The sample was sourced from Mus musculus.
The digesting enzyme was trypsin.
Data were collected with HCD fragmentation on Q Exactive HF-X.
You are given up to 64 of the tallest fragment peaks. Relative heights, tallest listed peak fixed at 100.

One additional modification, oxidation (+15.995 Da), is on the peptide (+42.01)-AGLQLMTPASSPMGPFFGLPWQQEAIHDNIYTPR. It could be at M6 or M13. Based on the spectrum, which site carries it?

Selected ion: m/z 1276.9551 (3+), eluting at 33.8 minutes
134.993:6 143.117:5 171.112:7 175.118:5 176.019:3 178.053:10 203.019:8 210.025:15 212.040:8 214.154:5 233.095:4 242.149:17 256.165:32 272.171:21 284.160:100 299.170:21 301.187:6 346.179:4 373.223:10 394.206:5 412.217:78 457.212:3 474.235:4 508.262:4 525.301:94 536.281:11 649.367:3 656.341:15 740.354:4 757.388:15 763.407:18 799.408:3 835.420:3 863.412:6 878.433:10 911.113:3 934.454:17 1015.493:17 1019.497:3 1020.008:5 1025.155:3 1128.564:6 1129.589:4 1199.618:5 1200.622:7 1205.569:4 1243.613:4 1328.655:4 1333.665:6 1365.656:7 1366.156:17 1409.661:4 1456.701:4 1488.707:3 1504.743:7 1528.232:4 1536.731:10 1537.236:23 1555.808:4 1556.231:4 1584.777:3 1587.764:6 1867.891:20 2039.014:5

(+42.01)-AGLQLMTPASSPM(+15.99)GPFFGLPWQQEAIHDNIYTPR, modified at M13. b6 at 656.341, b7 at 757.388 and y27²⁺ at 1536.731 will fit M13 but will not fit M6.

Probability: 99%
Fragment ions: 175.12: y1; 272.17: y2; 536.28: y4; 649.37: y5; 763.41: y6; 878.43: y7; 1015.49: y8; 1199.62: y10; 1328.66: y11; 1456.70: y12; 1584.78: y13; 1867.89: y15; 934.45: y15²⁺; 1243.61: y21²⁺; 1365.66: y23²⁺; 1536.73: y27²⁺; 284.16: b3; 412.22: b4; 525.30: b5; 656.34: b6; 757.39: b7; 1528.23: y27-NH3²⁺; 394.21: b4-H2O; 256.17: a3; 143.12: internal GL-CO; 171.11: internal GL; 214.15: internal LQ-CO; 233.10: internal MT; 242.15: internal LQ; 299.17: internal GLQ; 346.18: internal LMT; 474.24: internal QLMT; 1200.62: y10 M+1; 1366.16: y23²⁺ M+1; 1537.24: y27²⁺ M+1